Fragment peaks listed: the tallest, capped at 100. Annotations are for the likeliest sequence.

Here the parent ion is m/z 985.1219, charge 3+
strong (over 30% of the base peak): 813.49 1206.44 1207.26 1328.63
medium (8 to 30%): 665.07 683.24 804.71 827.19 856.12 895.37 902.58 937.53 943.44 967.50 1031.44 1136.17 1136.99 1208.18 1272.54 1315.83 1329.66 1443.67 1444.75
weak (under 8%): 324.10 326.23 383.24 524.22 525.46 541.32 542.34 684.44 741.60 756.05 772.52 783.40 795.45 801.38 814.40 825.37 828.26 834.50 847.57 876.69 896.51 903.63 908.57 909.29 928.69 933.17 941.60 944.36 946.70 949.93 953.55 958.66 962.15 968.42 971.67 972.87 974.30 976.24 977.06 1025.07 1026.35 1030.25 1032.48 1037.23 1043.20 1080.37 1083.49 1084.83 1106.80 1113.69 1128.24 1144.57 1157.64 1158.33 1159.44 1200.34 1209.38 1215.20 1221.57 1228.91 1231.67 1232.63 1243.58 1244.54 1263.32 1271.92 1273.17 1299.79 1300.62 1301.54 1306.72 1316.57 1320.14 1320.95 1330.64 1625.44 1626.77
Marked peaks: b2 = 324.10, y12²⁺ = 665.07, b6 = 683.24, y7-H2O = 783.40, y7 = 801.38, b15-H2O²⁺ or b15-NH3²⁺ = 804.71, b15²⁺ = 813.49, y15²⁺ = 827.19, y16²⁺ = 856.12, b8 = 895.37, b8+i = 896.51, y8 = 902.58, y8+i = 903.63, y17²⁺ = 937.53, y9 = 1031.44, y9+i = 1032.48, b10 = 1080.37, y21²⁺ = 1136.17, y10 = 1144.57, y11 = 1231.67, y11+i = 1232.63, b11 = 1243.58, b11+i = 1244.54, a12 or y24²⁺ = 1272.54, y25²⁺ = 1315.83, y12 = 1328.63, y12+i = 1329.66, y13 = 1443.67, y13+i = 1444.75
Candidate: C(cam)YSSGKPN(deam)GQYGPIDPSLETSYGFLSK (probable)
Molecular formula: C131H193N31O45S
Mass error: -1.7 ppm
Bond coverage: 13 of 26
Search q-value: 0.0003
Measured neutral mass: 2952.344 Da

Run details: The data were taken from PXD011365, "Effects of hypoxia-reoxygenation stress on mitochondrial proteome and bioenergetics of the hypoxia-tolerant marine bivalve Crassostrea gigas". Taxonomy: Magallana gigas. The sample: material: gill mitochondria; extract: phosphoprotein-enriched mitochondrial proteins. Digest: trypsin. Expect fragment mass errors of up to 0.5 m/z.